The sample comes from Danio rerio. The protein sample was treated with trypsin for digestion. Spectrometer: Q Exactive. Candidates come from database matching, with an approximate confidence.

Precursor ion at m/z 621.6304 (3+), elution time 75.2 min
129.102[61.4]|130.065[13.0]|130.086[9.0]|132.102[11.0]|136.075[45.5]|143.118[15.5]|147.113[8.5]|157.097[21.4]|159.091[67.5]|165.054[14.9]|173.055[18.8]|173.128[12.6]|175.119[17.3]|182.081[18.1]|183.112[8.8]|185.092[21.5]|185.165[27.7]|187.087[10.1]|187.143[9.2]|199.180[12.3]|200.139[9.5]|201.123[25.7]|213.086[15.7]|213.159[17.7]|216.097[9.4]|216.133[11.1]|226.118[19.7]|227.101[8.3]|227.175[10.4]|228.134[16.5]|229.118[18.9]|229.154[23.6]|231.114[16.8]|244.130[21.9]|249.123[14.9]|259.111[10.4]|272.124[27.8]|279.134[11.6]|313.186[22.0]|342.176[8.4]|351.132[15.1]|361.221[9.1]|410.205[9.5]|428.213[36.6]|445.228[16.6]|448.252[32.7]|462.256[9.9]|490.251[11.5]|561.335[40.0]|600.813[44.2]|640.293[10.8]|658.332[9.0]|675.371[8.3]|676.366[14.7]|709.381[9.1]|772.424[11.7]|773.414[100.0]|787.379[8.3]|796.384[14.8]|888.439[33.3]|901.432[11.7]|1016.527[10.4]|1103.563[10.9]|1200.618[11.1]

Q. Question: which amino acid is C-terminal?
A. Arginine, written R.

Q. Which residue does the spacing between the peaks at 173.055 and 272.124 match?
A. The interval measures 99.069 and matches valine (V), residue mass 99.068.

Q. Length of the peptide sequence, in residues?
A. 17 residues long.

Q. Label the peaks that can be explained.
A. 175.119 y1 +R, 361.221 y3 +VS, 448.252 y4 +S, 561.335 y5 +L, 676.366 y6 +D, 773.414 y7 +P, 888.439 y8 +D, 1016.527 y9 +K, 1103.563 y10 +S, 1200.618 y11 +P, 600.813 y11^2, 658.332 y12^2 +D, 796.384 y14^2 +EF, 173.055 b2 +DG, 272.124 b3 +V, 787.379 y14-18^2, 244.130 a3, 313.186 internal PSK, 428.213 internal DPSK, 640.293 internal PSKDPD

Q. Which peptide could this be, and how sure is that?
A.
#1 DGVEFDPSKDPDLSVSR [99%]

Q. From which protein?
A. Neural cell adhesion molecule L1 (l1cama, Q6U7I4), residues 88 to 104.

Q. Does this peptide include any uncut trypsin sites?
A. 1 altogether: after K9.